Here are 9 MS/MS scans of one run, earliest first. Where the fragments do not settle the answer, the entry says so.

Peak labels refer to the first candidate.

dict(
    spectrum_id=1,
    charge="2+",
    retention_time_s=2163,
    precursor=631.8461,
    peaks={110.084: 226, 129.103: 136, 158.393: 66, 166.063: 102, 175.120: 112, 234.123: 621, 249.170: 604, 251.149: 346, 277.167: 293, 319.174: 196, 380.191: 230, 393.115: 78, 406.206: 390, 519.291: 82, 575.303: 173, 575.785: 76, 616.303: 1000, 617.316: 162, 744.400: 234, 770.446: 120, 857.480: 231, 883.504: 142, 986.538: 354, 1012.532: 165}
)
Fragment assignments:
- 175.120: y1 +R
- 319.174: y3 +GS
- 616.303: y6 +PAE
- 744.400: y7 +K
- 857.480: y8 +L
- 986.538: y9 +E
- 277.167: b2 +(+26)-LH
- 406.206: b3 +E
- 519.291: b4 +L
- 249.170: a2
- 380.191: HEL internal
Best candidate: (+26)-LHELKPAEGSR (55%)

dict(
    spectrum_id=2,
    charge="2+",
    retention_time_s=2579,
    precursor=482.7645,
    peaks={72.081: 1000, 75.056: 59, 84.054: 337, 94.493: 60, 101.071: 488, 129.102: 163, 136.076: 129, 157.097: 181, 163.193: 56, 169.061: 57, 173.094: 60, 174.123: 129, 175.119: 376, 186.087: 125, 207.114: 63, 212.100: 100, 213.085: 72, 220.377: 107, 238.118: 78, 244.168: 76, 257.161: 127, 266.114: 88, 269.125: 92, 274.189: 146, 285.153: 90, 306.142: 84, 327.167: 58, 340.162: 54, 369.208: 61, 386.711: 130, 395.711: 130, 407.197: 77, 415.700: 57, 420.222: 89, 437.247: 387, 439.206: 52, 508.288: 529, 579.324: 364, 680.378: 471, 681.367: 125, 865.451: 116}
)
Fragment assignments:
- 175.119: y1 +R
- 274.189: y2 +V
- 437.247: y3 +Y
- 508.288: y4 +A
- 579.324: y5 +A
- 680.378: y6 +T
- 865.451: y8 +GQ
- 157.097: b2 +VG
- 285.153: b3 +Q
- 420.222: y3-NH3
- 395.711: y7-H2O++
- 129.102: a2
- 257.161: a3
- 186.087: GQ internal
- 306.142: AAY internal
- 72.081: V immonium
- 101.071: Q immonium
- 136.076: Y immonium
Best candidate: VGQTAAYVR (99%)

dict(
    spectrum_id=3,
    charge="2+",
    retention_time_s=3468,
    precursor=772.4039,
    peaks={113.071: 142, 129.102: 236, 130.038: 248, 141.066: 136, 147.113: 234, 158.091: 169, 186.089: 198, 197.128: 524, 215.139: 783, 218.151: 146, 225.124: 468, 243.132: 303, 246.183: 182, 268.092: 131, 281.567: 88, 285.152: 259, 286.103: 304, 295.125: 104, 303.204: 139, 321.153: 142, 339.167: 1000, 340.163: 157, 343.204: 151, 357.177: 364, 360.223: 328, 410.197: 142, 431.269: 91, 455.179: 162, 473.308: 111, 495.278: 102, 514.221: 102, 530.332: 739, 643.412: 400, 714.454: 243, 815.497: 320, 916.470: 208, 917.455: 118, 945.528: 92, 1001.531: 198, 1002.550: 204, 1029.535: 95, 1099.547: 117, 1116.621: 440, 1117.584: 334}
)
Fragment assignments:
- 147.113: y1 +K
- 246.183: y2 +V
- 360.223: y3 +N
- 473.308: y4 +L
- 530.332: y5 +G
- 643.412: y6 +L
- 714.454: y7 +A
- 815.497: y8 +T
- 243.132: b2 +EL
- 357.177: b3 +N
- 129.102: y1-H2O
- 343.204: y3-NH3
- 1099.547: y11-NH3
- 225.124: b2-H2O
- 339.167: b3-H2O
- 410.197: b4-H2O
- 215.139: a2
- 158.091: NA-CO internal
- 186.089: NA internal
Best candidate: ELNAN(deam)GETALGLNVK (90%)

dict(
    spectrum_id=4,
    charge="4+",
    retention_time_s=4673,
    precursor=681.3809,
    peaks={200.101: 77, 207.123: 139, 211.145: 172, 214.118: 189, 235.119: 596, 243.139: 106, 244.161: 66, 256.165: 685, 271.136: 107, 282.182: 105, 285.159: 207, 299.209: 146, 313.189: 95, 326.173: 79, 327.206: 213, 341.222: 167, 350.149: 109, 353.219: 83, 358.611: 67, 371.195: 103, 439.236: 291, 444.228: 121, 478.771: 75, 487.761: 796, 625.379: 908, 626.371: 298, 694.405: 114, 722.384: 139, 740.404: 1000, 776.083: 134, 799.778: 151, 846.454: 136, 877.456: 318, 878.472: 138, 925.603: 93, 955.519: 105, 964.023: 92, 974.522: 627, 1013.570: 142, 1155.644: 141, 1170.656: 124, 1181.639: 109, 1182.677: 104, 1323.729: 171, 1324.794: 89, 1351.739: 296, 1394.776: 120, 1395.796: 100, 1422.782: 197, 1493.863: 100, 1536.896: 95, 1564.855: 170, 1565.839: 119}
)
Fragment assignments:
- 244.161: y2 +PK
- 341.222: y3 +P
- 625.379: y6 +GAR
- 313.189: y6++
- 740.404: y7 +N(deam)
- 877.456: y8 +H
- 439.236: y8++
- 974.522: y9 +P
- 487.761: y9++
- 1170.656: y11 +PV
- 964.023: y18++
- 1013.570: y19++ +V
- 256.165: b3 +ALA
- 327.206: b4 +A
- 955.519: y18-NH3++
- 299.209: a4
- 200.101: AAG internal
- 207.123: PH-CO internal
- 214.118: AAA internal
- 235.119: PH internal
- 371.195: AGLE internal
Best candidate: ALAAAGLEVTAIRDVTPVPHN(deam)GARPPK (90%)

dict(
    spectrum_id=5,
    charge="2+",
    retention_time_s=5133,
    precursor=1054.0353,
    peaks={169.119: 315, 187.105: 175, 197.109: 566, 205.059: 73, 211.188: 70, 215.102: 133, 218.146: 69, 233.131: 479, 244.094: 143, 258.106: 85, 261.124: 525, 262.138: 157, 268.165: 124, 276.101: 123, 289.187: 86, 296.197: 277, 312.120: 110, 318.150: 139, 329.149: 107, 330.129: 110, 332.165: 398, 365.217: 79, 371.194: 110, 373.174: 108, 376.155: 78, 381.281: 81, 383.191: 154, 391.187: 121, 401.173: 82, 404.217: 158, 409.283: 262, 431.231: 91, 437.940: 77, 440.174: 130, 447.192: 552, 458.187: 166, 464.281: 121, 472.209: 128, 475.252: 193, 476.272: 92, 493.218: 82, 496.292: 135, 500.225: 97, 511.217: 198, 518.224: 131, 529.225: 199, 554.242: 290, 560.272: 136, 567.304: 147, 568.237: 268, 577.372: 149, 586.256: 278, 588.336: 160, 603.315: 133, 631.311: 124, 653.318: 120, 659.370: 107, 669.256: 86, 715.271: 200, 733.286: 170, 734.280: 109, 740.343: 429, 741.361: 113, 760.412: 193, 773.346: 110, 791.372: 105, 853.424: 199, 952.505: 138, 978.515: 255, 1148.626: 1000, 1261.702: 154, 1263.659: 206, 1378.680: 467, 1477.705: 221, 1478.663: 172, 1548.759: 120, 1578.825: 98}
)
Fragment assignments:
- 262.138: y2 +DK
- 391.187: y3 +E
- 554.242: y4 +Y
- 653.318: y5 +V
- 740.343: y6 +S
- 853.424: y7 +I
- 952.505: y8 +V
- 1148.626: y10 +PV
- 1261.702: y11 +I
- 1578.825: y14 +GM(ox)I
- 215.102: b2 +(ac)-TA
- 330.129: b3 +D
- 458.187: b4 +Q
- 529.225: b5 +A
- 586.256: b6 +G
- 733.286: b7 +M(ox)
- 373.174: y3-H2O
- 312.120: b3-H2O
- 440.174: b4-H2O
- 511.217: b5-H2O
- 568.237: b6-H2O
- 715.271: b7-H2O
- 187.105: a2
- 276.101: AGM(ox) internal
- 296.197: PVV internal
- 318.150: GM(ox)I internal
- 409.283: IPVV internal
- 431.231: GM(ox)II internal
Best candidate: (ac)-TADQAGM(ox)IIPVVISVYEDK (80%)

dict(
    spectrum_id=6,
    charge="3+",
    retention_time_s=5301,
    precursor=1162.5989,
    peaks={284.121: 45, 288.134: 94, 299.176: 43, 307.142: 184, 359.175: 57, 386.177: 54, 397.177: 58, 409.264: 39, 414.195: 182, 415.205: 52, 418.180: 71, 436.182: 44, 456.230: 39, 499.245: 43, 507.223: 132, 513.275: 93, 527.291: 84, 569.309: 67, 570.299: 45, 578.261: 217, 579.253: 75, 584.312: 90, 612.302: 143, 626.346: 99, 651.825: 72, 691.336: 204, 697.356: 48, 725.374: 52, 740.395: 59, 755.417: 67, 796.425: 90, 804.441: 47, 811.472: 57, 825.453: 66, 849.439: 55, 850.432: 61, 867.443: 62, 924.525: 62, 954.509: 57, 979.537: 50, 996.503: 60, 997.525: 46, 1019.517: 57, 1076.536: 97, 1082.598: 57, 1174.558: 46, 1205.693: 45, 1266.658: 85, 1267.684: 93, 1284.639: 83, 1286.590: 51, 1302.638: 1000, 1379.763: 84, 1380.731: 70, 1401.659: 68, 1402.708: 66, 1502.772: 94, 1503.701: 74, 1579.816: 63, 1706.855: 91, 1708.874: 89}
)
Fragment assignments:
- 307.142: y2 +C(cam)K
- 436.182: y3 +E
- 507.223: y4 +A
- 578.261: y5 +A
- 691.336: y6 +L
- 804.441: y7 +I
- 1019.517: y9 +TN
- 1076.536: y10 +G
- 1302.638: y12 +PE
- 651.825: y12++
- 1502.772: y14 +TV
- 1706.855: y16 +GF
- 299.176: b3 +LNA
- 414.195: b4 +D
- 527.291: b5 +I
- 626.346: b6 +V
- 811.472: b8 +GK
- 1379.763: b13
- 1579.816: b15 +AE
- 418.180: y3-H2O
- 1284.639: y12-H2O
- 397.177: b4-NH3
- 288.134: TW internal
- 569.309: PATWI internal
- 612.302: PEGTNI internal
Best candidate: LNADIVGKPATWIAEQAGFTVPEGTNILAAEC(cam)K via the M+1 peak (98%)

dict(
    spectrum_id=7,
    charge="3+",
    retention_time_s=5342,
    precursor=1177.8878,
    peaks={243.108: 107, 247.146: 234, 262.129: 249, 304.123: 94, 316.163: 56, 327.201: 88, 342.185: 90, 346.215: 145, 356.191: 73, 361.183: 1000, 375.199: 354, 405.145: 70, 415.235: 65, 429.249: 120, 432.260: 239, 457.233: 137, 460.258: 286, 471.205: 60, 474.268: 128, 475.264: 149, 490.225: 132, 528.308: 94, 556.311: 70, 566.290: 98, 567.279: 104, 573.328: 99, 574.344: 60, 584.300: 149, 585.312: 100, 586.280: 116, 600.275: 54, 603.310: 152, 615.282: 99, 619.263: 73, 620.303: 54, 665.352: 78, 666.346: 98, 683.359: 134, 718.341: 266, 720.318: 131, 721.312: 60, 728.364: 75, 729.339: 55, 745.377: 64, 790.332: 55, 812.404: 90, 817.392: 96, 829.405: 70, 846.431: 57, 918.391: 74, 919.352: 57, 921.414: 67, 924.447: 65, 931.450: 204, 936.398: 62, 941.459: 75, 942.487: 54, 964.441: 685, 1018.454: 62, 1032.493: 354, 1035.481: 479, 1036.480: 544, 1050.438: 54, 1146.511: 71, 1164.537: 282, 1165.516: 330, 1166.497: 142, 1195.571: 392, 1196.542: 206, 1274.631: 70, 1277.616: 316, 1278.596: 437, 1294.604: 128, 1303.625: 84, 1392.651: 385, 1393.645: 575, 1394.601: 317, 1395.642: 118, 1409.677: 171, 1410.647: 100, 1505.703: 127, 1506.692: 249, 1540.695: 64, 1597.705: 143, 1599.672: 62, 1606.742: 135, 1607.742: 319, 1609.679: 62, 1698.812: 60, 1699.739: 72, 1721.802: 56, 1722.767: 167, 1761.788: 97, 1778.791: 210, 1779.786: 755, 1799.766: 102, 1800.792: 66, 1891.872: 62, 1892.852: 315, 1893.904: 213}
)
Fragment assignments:
- 346.215: y3 +AQK
- 603.310: y5 +QE
- 718.341: y6 +D
- 817.392: y7 +V
- 931.450: y8 +N
- 1032.493: y9 +T
- 1195.571: y10 +Y
- 1294.604: y11 +V
- 1409.677: y12 +D
- 1540.695: y13 +M
- 1597.705: y14 +G
- 584.300: b5
- 683.359: b6 +V
- 812.404: b7 +E
- 941.459: b8 +E
- 1505.703: b13
- 457.233: y4-H2O
- 586.280: y5-NH3
- 1277.616: y11-NH3
- 1392.651: y12-NH3
- 566.290: b5-H2O
- 567.279: b5-NH3
- 665.352: b6-H2O
- 666.346: b6-NH3
- 924.447: b8-NH3
- 556.311: a5
- 327.201: VIN internal
- 356.191: INQ internal
- 405.145: TGMD internal
- 1393.645: y12-NH3 isotope
Best candidate: EVINQVEEETGYNLLTTGMDVYTNVDQEAQK via the M+1 peak (95%)

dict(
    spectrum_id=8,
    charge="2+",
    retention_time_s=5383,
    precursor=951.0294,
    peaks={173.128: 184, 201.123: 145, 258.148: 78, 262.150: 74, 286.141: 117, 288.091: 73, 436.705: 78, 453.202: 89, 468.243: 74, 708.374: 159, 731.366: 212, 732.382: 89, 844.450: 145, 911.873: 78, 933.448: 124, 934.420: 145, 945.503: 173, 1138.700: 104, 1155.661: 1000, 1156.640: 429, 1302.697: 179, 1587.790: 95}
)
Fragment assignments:
- 262.150: y2 +SR
- 731.366: y8
- 844.450: y9 +I
- 945.503: y10 +T
- 1155.661: y12 +PL
- 1302.697: y13 +F
- 201.123: b2 +SL
- 468.243: b5-H2O
- 173.128: a2
Best candidate: SLLN(deam)GLFPLTIGGGIGQSR (90%)

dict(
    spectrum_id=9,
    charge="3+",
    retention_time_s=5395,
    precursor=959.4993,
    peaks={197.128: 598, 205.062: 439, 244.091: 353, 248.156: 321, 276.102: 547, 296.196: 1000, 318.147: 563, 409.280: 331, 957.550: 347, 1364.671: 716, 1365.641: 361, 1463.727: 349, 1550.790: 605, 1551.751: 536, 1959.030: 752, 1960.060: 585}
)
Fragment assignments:
- 248.156: y2 +TK
- 957.550: y8
- 1364.671: y11 +YED
- 1463.727: y12 +V
- 1550.790: y13 +S
- 1959.030: y17
- 276.102: AGM(ox) internal
- 296.196: PVV internal
- 318.147: GM(ox)I internal
- 409.280: IPVV internal
Best candidate: TADQAGM(ox)IIPVVISVYEDKSFTFVTK via the M+1 peak (60%)

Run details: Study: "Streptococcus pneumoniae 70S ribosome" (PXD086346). Material from Streptococcus pneumoniae TIGR4 was analysed. Sample details: strain: TIGR4; material: purified 70S ribosome; extract: in-gel trypsin digest, three gel slices. Protease for the digest: trypsin. Recorded on Q Exactive HF.